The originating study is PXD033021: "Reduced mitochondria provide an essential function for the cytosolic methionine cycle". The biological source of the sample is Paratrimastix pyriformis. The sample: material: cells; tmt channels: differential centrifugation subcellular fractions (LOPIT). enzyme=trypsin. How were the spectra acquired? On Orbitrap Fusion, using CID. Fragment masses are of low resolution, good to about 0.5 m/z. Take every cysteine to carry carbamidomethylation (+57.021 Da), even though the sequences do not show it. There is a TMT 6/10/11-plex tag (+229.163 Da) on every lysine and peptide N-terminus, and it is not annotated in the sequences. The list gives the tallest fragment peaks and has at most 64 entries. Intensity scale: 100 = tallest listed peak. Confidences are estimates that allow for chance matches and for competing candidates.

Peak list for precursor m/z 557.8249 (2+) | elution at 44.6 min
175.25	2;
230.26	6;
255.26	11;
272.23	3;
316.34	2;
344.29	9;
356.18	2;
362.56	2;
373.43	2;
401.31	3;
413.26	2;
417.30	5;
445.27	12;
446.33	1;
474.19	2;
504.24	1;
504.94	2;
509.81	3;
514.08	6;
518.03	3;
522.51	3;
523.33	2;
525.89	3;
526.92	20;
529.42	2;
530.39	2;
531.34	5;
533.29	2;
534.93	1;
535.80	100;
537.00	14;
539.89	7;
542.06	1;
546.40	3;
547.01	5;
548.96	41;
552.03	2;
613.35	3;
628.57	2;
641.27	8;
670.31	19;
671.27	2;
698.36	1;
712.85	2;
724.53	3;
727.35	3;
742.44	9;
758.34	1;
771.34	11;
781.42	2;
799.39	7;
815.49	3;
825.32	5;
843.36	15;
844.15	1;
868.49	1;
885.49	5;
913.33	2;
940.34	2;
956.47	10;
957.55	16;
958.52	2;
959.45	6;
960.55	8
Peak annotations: {"175.25": "y(1)", "272.23": "y(2)", "670.31": "y(6)", "771.34": "y(7)", "344.29": "b(1)", "445.27": "b(2)", "641.27": "b(4)", "742.44": "b(5)", "843.36": "b(6)", "825.32": "b(6)-H2O", "316.34": "a(1)", "417.30": "a(2)", "613.35": "a(4)", "815.49": "a(6)", "548.96": "precursor-H2O++", "446.33": "b(2) 13C", "671.27": "y(6) 13C"}
Rank 1: NTPVTTPR
Confidence: very strong, 99%
Modified residues: only the fixed ones | Formula: C45[13C]4H84N13[15N]O15 | Monoisotopic mass: 1113.6345 Da | Error: +0.7 ppm | Share of listed intensity explained: 34% | Bonds covered: 6 of 7 | Precursor neutral mass: 1113.635 Da | Residues whose order the peaks leave open: P3-V4